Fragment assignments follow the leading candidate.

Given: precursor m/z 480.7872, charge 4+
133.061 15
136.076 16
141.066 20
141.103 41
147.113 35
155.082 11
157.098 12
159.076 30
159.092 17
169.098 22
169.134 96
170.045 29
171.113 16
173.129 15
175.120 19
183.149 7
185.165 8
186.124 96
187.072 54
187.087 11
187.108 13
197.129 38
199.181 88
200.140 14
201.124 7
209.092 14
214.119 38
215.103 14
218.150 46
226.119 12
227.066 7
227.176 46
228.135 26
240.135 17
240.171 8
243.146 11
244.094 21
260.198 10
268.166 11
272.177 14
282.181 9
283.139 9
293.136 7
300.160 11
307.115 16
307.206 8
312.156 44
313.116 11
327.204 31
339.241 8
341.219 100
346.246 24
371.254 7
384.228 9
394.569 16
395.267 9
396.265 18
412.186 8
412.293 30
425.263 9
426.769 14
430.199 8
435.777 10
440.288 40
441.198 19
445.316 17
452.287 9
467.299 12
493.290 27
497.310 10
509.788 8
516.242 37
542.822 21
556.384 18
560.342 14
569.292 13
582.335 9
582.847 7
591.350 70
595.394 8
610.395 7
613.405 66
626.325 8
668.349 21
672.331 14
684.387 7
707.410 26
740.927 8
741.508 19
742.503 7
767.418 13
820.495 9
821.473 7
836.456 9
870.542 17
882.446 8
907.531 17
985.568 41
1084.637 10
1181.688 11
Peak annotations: {"147.113": "y(1)", "199.181": "a(2)", "200.140": "y(2)-H2O", "201.124": "y(2)-NH3", "218.150": "y(2)", "227.176": "b(2)", "268.166": "GPI internal", "307.206": "y(6)++", "312.156": "PVD internal", "327.204": "INV internal", "339.241": "PIK internal", "341.219": "b(3)", "346.246": "y(3)", "371.254": "y(7)++", "384.228": "NVLG internal", "394.569": "y(11)+++", "396.265": "KGPI internal", "412.293": "a(4)", "426.769": "y(8)-H2O++", "435.777": "y(8)++", "440.288": "b(4)", "441.198": "EPVD internal", "493.290": "y(9)++", "542.822": "y(10)++", "556.384": "y(5)", "569.292": "PVDEK internal", "591.350": "y(11)++", "610.395": "b(6)", "613.405": "y(6)", "684.387": "y(13)++", "740.927": "y(14)++", "741.508": "y(7)", "870.542": "y(8)", "985.568": "y(9)", "1084.637": "y(10)", "1181.688": "y(11)"}
Best candidate: LINVLGEPVDEKGPIKAK (high)
Mods: none
Formula: C87H150N22O26
Calculated monoisotopic mass: 1919.1092 Da
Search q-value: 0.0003
Neutral mass: 1919.120 Da
Looks chimeric with: NKSADVGVDQSLFDGKLK, 4+, precursor 481.01. Ions: b(2) 243.146, y(2) 260.198, y(4) 445.316, b(5) 516.242, y(5) 560.342, b(7) 672.331, y(6) 707.410, y(7) 820.495, y(8) 907.531

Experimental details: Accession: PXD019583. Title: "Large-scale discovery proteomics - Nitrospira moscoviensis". Organism(s): Nitrospira moscoviensis. Sample conditions: strain: M-1; genome: NZ_CP011801.1; material: cells; medium: NOB mineral salts medium with nitrite; setting: membrane bioreactor, steady state; extract: membrane protein fraction (DDM solubilised). Digestion enzyme: trypsin. Acquisition instrument: Q Exactive.